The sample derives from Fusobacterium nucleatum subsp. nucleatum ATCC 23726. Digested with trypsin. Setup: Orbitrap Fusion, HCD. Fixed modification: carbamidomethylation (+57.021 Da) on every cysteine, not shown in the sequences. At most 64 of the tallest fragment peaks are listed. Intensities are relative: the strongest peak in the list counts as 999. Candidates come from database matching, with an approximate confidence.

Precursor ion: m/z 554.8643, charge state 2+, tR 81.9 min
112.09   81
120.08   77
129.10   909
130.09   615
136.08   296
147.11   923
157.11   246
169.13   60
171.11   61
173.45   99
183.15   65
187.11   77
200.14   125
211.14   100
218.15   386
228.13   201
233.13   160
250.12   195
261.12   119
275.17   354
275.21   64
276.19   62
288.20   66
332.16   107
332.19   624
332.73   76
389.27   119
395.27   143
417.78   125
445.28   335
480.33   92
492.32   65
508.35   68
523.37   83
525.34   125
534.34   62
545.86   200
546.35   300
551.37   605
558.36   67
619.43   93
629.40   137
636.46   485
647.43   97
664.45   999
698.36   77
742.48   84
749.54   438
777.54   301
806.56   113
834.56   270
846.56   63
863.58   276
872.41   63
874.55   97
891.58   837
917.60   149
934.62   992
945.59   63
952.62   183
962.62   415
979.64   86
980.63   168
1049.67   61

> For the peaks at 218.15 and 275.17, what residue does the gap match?
The difference is 57.02, which corresponds to glycine (G), residue mass 57.02.

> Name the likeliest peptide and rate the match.
RPLIAILGGAK (0.99)

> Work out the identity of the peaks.
112.09: immonium R-NH3
129.10: y1-H2O
130.09: y1-NH3
147.11: y1
171.11: internal-LG
183.15: internal-PL-CO
200.14: y2-H2O
211.14: internal-PL
218.15: y2
228.13: internal-LGG
275.17: y3
276.19: b5 2+
332.19: y4
332.73: b6 2+
389.27: b7 2+
395.27: internal-PLIA
417.78: b8 2+
445.28: y5
480.33: b4
508.35: internal-PLIAI
523.37: a5
534.34: b5-NH3
545.86: prec-H2O 2+
546.35: prec-NH3 2+
551.37: b5
558.36: y6
629.40: y7
636.46: a6
647.43: b6-NH3
664.45: b6
742.48: y8
749.54: a7
777.54: b7
806.56: a8
834.56: b8
863.58: a9
874.55: b9-NH3
891.58: b9
934.62: a10
945.59: b10-NH3
952.62: y10
962.62: b10